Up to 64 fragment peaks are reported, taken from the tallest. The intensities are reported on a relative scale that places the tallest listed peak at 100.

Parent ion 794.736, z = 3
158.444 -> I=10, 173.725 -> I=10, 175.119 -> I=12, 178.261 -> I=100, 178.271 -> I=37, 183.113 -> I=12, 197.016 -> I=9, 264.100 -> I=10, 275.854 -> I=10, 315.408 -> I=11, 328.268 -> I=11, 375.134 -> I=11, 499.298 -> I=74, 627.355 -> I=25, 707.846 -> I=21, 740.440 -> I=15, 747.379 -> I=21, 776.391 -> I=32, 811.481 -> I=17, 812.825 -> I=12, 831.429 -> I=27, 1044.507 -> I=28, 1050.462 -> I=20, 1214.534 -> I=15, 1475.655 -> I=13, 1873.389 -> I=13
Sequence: MKEESLLPGTSGPEDALQPVQR
ID confidence: 0.90
Also possible: n/a
Elemental formula: C101H168N28O36S | Theoretical neutral mass: 2381.1897 Da | Intensity explained: 35% | Bond coverage: 6 of 21 | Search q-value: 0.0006 | Precursor neutral mass: 2381.186 Da
Interpreted peaks:
499.30: y4
776.39: y15^2
831.43: b7
627.36: y5
811.48: y7
740.44: y6
175.12: y1

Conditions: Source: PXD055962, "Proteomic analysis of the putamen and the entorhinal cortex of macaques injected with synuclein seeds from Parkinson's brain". Recorded for this sample: organism: Papio (baboon). Cleaved with trypsin. MS/MS on Orbitrap Fusion Lumos, fragmentation by HCD.